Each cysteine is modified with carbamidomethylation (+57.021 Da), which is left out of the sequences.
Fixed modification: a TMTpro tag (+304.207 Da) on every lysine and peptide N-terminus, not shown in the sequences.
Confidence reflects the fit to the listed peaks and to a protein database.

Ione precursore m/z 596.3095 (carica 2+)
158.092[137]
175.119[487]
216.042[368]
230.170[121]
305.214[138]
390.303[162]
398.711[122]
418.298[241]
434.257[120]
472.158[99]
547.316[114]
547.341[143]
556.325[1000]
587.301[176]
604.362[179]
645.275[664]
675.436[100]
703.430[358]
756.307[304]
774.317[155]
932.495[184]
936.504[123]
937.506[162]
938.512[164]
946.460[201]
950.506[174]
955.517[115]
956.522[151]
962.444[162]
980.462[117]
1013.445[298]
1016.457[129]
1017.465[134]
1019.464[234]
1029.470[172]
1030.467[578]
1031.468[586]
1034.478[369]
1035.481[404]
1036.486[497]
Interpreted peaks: 175.119 y1, 645.275 y5, 774.317 y6, 418.298 b1, 547.341 b2, 604.362 b3, 703.430 b4, 946.460 b5, 158.092 y1-NH3, 472.158 y3-NH3, 756.307 y6-H2O, 390.303 a1, 675.436 a4, 547.316 precursor-H3PO4++, 587.301 precursor-H2O++, 216.042 immonium Y(ph), 305.214 whole tag
Best hit: IEGVY(ph)AR
Certainty: 99%
Precursor mass error: +1.9 ppm
Intensity explained: 40%
Bonds covered: 6 of 6
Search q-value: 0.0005
From protein: Large ribosomal subunit protein eL33 (RPL35A, P18077)
Protein positions: 30-36
Species: Homo sapiens
Observed mass: 1190.604 Da

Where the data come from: The analysed material came from Homo sapiens. Recorded for this sample: run type: fraction series; extract: Fe-NTA phosphopeptide enrichment; fraction: 23. The digest was prepared with trypsin. Fragmentation by HCD; spectra measured on Orbitrap Ascend.